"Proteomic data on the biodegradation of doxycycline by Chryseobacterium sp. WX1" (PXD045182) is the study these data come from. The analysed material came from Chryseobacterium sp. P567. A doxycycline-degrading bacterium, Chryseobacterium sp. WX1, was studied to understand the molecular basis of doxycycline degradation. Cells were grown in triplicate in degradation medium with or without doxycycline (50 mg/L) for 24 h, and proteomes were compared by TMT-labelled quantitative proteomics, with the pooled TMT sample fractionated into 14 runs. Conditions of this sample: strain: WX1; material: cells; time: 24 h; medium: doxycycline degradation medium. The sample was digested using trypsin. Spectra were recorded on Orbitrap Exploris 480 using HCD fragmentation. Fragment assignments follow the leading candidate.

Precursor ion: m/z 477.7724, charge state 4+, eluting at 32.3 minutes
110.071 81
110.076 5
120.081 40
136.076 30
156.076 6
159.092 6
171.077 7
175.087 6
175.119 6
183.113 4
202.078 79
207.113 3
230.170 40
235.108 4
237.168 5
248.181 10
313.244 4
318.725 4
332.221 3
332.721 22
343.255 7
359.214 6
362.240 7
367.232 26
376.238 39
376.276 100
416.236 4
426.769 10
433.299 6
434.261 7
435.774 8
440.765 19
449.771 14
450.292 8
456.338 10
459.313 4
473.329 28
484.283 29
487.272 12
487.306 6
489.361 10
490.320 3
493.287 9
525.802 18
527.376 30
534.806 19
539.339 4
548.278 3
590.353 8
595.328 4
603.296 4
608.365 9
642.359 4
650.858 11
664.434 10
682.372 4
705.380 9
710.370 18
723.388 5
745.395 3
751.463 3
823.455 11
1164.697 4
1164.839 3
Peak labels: y1 +K(+229.16) (376.276), y3 +MT (608.365), y4 +D (723.388), b1 +(+229.16)-I (343.255), b2 +I (456.338), b3 +A (527.376), b4 +H (664.434), b4^2 (332.721), b5 +S (751.463), b5^2 (376.238), b6^2 +F (449.771), b7^2 +S (493.287), b10^2 +TVD (650.858), y2-18 (459.313), y3-18 (590.353), y4-18 (705.380), b5-18^2 (367.232), b6-18^2 (440.765), b7-18^2 (484.283), b8-18^2 (534.806), int(SF-28) (207.113), int(SF) (235.108), Imm-H (110.071), Imm-F (120.081), intact tag (230.170)
Best candidate: (+229.16)-IIAHSFSTVDMTK(+229.16) - 99%
Modified residues: a TMT 6/10/11-plex tag on the N-terminus and a TMT 6/10/11-plex tag on K13
Theoretical neutral mass: 1907.0592 Da
Precursor error: +0.7 ppm
Residues whose order the peaks leave open: T8-V9, M11-T12